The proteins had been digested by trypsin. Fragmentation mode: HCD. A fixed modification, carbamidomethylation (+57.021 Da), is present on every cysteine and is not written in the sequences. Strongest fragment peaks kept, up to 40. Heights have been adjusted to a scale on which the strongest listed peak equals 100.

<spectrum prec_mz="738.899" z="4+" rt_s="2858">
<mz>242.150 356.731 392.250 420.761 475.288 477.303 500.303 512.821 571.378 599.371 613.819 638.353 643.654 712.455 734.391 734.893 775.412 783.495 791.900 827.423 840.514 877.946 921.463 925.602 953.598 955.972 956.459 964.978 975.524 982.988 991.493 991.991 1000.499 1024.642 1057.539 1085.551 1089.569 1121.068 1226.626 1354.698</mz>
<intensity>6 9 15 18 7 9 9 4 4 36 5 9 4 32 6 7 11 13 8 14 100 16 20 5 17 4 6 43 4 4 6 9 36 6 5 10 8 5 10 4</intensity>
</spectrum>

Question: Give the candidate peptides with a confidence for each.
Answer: RVLMVLAGLASSTADIQHNTVHYGSALK
How sure: very strong

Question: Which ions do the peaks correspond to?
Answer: {"242.150": "int IQ", "356.731": "b6^2", "392.250": "b7^2", "420.761": "b8^2", "475.288": "y5", "477.303": "b9^2", "500.303": "b4", "512.821": "b10^2", "571.378": "a5", "599.371": "b5", "613.819": "y11^2", "638.353": "y6", "643.654": "y18^3", "712.455": "b6", "734.391": "y13^2", "734.893": "b15-NH3^2", "775.412": "y7", "783.495": "b7", "791.900": "y14^2", "827.423": "y15^2", "840.514": "b8", "877.946": "y16^2", "921.463": "y17^2", "925.602": "a9", "953.598": "b9", "955.972": "y18-H2O^2", "956.459": "y18-NH3^2", "964.978": "y18^2", "975.524": "y9", "991.493": "y19-H2O^2", "991.991": "y19-NH3^2", "1000.499": "y19^2", "1024.642": "b10", "1085.551": "y21^2", "1089.569": "y10", "1121.068": "y22^2", "1226.626": "y11", "1354.698": "y12"}

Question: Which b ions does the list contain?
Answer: b4, b5, b6, b7, b8, b9 and b10.